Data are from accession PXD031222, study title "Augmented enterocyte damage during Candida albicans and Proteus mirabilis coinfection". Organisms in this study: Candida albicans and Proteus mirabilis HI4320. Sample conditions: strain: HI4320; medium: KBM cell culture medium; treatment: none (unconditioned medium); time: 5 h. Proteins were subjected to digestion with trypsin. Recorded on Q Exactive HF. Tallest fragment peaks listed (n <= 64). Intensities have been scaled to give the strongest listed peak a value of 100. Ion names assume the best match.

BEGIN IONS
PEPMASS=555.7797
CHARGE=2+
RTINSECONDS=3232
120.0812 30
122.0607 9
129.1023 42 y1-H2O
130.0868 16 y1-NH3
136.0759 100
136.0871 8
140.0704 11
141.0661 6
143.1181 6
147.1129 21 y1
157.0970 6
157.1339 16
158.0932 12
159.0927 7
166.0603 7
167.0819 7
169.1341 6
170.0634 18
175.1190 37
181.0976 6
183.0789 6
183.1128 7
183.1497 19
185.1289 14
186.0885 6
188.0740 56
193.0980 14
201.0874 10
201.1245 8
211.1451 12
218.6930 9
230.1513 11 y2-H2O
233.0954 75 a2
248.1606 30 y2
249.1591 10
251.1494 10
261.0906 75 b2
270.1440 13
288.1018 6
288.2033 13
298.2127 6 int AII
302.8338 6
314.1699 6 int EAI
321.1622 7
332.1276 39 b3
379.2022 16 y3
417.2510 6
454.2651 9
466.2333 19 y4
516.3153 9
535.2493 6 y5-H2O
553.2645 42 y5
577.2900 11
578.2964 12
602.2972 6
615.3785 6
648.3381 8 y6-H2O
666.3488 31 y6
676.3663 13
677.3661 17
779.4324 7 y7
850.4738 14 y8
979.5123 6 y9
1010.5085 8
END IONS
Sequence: MEAIISSMTK (confidence 99%)
Molecular formula: C46H83N11O16S2; Calculated monoisotopic mass: 1109.5461 Da; Mass error: -1.1 ppm; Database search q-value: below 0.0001; Protein match: Signal recognition particle protein (ffh, B4EUW3); Taxon: Proteus mirabilis; Observed mass: 1109.545 Da; Order not shown by the fragments: none